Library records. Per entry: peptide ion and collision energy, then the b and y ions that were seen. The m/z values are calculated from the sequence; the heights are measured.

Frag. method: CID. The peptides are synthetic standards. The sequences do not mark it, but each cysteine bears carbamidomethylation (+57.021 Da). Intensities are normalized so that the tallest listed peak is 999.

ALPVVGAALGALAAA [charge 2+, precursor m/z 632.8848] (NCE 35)
mz 185.128 intensity 30 b2
mz 232.129 intensity 40 y3
mz 282.181 intensity 97 b3
mz 345.213 intensity 165 y4
mz 381.250 intensity 380 b4
mz 416.250 intensity 50 y5
mz 473.272 intensity 411 y6
mz 480.318 intensity 783 b5
mz 537.340 intensity 146 b6
mz 586.356 intensity 411 y7
mz 608.377 intensity 695 b7
mz 657.393 intensity 834 y8
mz 679.414 intensity 493 b8
mz 728.430 intensity 102 y9
mz 785.452 intensity 826 y10
mz 792.498 intensity 750 b9
mz 849.519 intensity 217 b10
mz 884.520 intensity 999 y11
mz 920.556 intensity 536 b11
mz 983.588 intensity 19 y12
mz 1033.641 intensity 320 b12
mz 1080.641 intensity 78 y13
mz 1104.678 intensity 561 b13
mz 1175.715 intensity 25 b14
mz 1193.725 intensity 1 y14

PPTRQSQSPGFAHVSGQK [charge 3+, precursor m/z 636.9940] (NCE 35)
mz 195.113 intensity 11 b2
mz 210.116 intensity 7 y4(2+)
mz 275.171 intensity 21 y2
mz 290.664 intensity 20 b5(2+)
mz 296.160 intensity 17 b3
mz 328.180 intensity 27 y6(2+)
mz 332.193 intensity 20 y3
mz 334.180 intensity 18 b6(2+)
mz 419.225 intensity 91 y4
mz 437.233 intensity 42 y8(2+)
mz 441.725 intensity 64 b8(2+)
mz 452.262 intensity 30 b4
mz 465.743 intensity 23 y9(2+)
mz 490.251 intensity 80 b9(2+)
mz 514.270 intensity 207 y10(2+)
mz 518.293 intensity 76 y5
mz 557.786 intensity 96 y11(2+)
mz 580.320 intensity 93 b5
mz 592.296 intensity 245 b11(2+)
mz 621.815 intensity 256 y12(2+)
mz 627.815 intensity 999 b12(2+)
mz 655.352 intensity 67 y6
mz 665.331 intensity 16 y13(2+)
mz 667.352 intensity 30 b6
mz 696.344 intensity 90 b13(2+)
mz 726.389 intensity 72 y7
mz 729.360 intensity 24 y14(2+)
mz 745.879 intensity 69 b14(2+)
mz 789.395 intensity 47 b15(2+)
mz 795.411 intensity 95 b7
mz 807.411 intensity 21 y15(2+)
mz 817.905 intensity 37 b16(2+)
mz 857.935 intensity 19 y16(2+)
mz 873.458 intensity 38 y8
mz 882.443 intensity 303 b8
mz 906.461 intensity 218 y17(2+)
mz 930.479 intensity 52 y9
mz 979.496 intensity 12 b9
mz 1027.532 intensity 84 y10
mz 1114.564 intensity 16 y11
mz 1183.585 intensity 11 b11
mz 1242.623 intensity 3 y12
mz 1254.623 intensity 7 b12

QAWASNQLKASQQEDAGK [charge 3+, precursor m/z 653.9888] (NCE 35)
mz 200.103 intensity 17 b2
mz 204.134 intensity 27 y2
mz 260.124 intensity 5 y5(2+)
mz 275.171 intensity 97 y3
mz 324.153 intensity 32 y6(2+)
mz 386.182 intensity 40 b3
mz 388.183 intensity 29 y7(2+)
mz 390.198 intensity 65 y4
mz 431.699 intensity 36 y8(2+)
mz 457.219 intensity 18 b4
mz 514.270 intensity 14 b9(2+)
mz 519.241 intensity 90 y5
mz 531.265 intensity 169 y10(2+)
mz 544.251 intensity 18 b5
mz 549.788 intensity 16 b10(2+)
mz 587.807 intensity 351 y11(2+)
mz 593.304 intensity 30 b11(2+)
mz 647.299 intensity 78 y6
mz 657.333 intensity 6 b12(2+)
mz 658.294 intensity 3 b6
mz 708.857 intensity 111 y13(2+)
mz 721.363 intensity 45 b13(2+)
mz 752.374 intensity 949 y14(2+)
mz 775.358 intensity 118 y7
mz 786.353 intensity 3 b7
mz 787.892 intensity 562 y15(2+)
mz 862.390 intensity 102 y8
mz 878.916 intensity 12 b16(2+)
mz 880.932 intensity 999 y16(2+)
mz 899.437 intensity 51 b8
mz 907.427 intensity 65 b17(2+)
mz 916.450 intensity 42 y17(2+)
mz 933.427 intensity 125 y9
mz 1027.532 intensity 4 b9
mz 1061.522 intensity 40 y10
mz 1098.569 intensity 1 b10
mz 1174.606 intensity 3 y11
mz 1185.601 intensity 1 b11

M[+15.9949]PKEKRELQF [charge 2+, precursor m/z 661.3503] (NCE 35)
mz 245.095 intensity 37 b2
mz 294.145 intensity 45 y2
mz 373.190 intensity 38 b3
mz 407.229 intensity 30 y3
mz 410.737 intensity 15 y6(2+)
mz 458.239 intensity 26 b7(2+)
mz 475.259 intensity 54 y7(2+)
mz 502.233 intensity 83 b4
mz 514.781 intensity 80 b8(2+)
mz 539.306 intensity 999 y8(2+)
mz 578.811 intensity 619 b9(2+)
mz 587.833 intensity 235 y9(2+)
mz 692.373 intensity 92 y5
mz 786.429 intensity 7 b6
mz 820.468 intensity 218 y6
mz 915.472 intensity 45 b7
mz 949.510 intensity 242 y7
mz 1028.556 intensity 102 b8
mz 1077.605 intensity 85 y8
mz 1174.658 intensity 22 y9

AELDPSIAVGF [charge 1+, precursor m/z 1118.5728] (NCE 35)
mz 314.171 intensity 1 b3
mz 322.176 intensity 1 y3
mz 393.213 intensity 4 y4
mz 429.198 intensity 21 b4
mz 506.297 intensity 17 y5
mz 526.251 intensity 17 b5
mz 593.329 intensity 21 y6
mz 613.283 intensity 48 b6
mz 690.382 intensity 323 y7
mz 726.367 intensity 396 b7
mz 797.404 intensity 298 b8
mz 805.409 intensity 49 y8
mz 896.472 intensity 999 b9
mz 918.493 intensity 44 y9
mz 953.494 intensity 801 b10
mz 1047.536 intensity 1 y10

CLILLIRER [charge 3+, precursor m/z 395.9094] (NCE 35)
mz 175.119 intensity 19 y1
mz 274.122 intensity 89 b2
mz 287.177 intensity 25 y4(2+)
mz 304.162 intensity 9 y2
mz 343.719 intensity 58 y5(2+)
mz 387.206 intensity 110 b3
mz 400.261 intensity 30 y6(2+)
mz 441.783 intensity 5 b7(2+)
mz 456.803 intensity 999 y7(2+)
mz 460.263 intensity 3 y3
mz 500.290 intensity 9 b4
mz 506.305 intensity 11 b8(2+)
mz 513.345 intensity 100 y8(2+)
mz 573.347 intensity 7 y4
mz 613.374 intensity 2 b5
mz 686.431 intensity 1 y5
mz 726.458 intensity 1 b6
mz 799.515 intensity 1 y6
mz 882.559 intensity 1 b7
mz 912.599 intensity 1 y7

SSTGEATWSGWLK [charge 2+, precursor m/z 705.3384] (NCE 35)
mz 260.197 intensity 150 y2
mz 276.119 intensity 10 b3
mz 333.140 intensity 23 b4
mz 388.708 intensity 3 y6(2+)
mz 439.232 intensity 3 y7(2+)
mz 446.276 intensity 157 y3
mz 462.183 intensity 142 b5
mz 474.751 intensity 4 y8(2+)
mz 503.298 intensity 428 y4
mz 533.220 intensity 121 b6
mz 539.272 intensity 16 y9(2+)
mz 567.783 intensity 28 y10(2+)
mz 590.330 intensity 664 y5
mz 618.306 intensity 706 y11(2+)
mz 634.268 intensity 140 b7
mz 661.822 intensity 45 y12(2+)
mz 776.409 intensity 823 y6
mz 820.347 intensity 150 b8
mz 877.457 intensity 999 y7
mz 907.379 intensity 130 b9
mz 948.494 intensity 998 y8
mz 964.401 intensity 70 b10
mz 1077.536 intensity 195 y9
mz 1134.558 intensity 399 y10
mz 1150.480 intensity 198 b11
mz 1235.605 intensity 87 y11
mz 1263.564 intensity 192 b12

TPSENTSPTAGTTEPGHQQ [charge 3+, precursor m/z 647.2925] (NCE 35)
mz 199.108 intensity 14 b2
mz 235.111 intensity 8 y4(2+)
mz 275.135 intensity 32 y2
mz 283.638 intensity 92 y5(2+)
mz 286.140 intensity 8 b3
mz 348.159 intensity 6 y6(2+)
mz 398.683 intensity 57 y7(2+)
mz 412.194 intensity 39 y3
mz 415.182 intensity 25 b4
mz 449.207 intensity 87 y8(2+)
mz 469.215 intensity 82 y4
mz 477.717 intensity 25 y9(2+)
mz 513.236 intensity 79 y10(2+)
mz 529.225 intensity 80 b5
mz 563.760 intensity 145 y11(2+)
mz 566.268 intensity 999 y5
mz 612.286 intensity 154 y12(2+)
mz 630.273 intensity 459 b6
mz 695.311 intensity 270 y6
mz 717.305 intensity 129 b7
mz 763.348 intensity 191 y15(2+)
mz 796.358 intensity 154 y7
mz 814.358 intensity 125 b8
mz 827.869 intensity 32 y16(2+)
mz 833.371 intensity 163 b17(2+)
mz 871.385 intensity 34 y17(2+)
mz 897.406 intensity 796 y8
mz 915.405 intensity 75 b9
mz 954.428 intensity 47 y9
mz 986.443 intensity 87 b10
mz 1025.465 intensity 22 y10
mz 1043.464 intensity 38 b11
mz 1126.512 intensity 18 y11
mz 1144.512 intensity 36 b12
mz 1223.565 intensity 6 y12
mz 1245.559 intensity 8 b13
mz 1374.602 intensity 18 b14

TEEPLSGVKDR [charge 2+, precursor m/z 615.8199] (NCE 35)
mz 175.119 intensity 20 y1
mz 231.098 intensity 163 b2
mz 287.669 intensity 4 y5(2+)
mz 290.146 intensity 30 y2
mz 331.185 intensity 37 y6(2+)
mz 360.140 intensity 99 b3
mz 387.727 intensity 32 y7(2+)
mz 418.241 intensity 84 y3
mz 436.253 intensity 569 y8(2+)
mz 457.193 intensity 18 b4
mz 471.251 intensity 6 b9(2+)
mz 500.775 intensity 307 y9(2+)
mz 517.309 intensity 55 y4
mz 528.764 intensity 18 b10(2+)
mz 565.296 intensity 46 y10(2+)
mz 570.277 intensity 43 b5
mz 574.331 intensity 213 y5
mz 657.309 intensity 32 b6
mz 661.363 intensity 324 y6
mz 714.330 intensity 68 b7
mz 774.447 intensity 82 y7
mz 813.399 intensity 36 b8
mz 871.500 intensity 999 y8
mz 941.494 intensity 5 b9
mz 1000.542 intensity 169 y9
mz 1056.521 intensity 121 b10
mz 1129.585 intensity 3 y10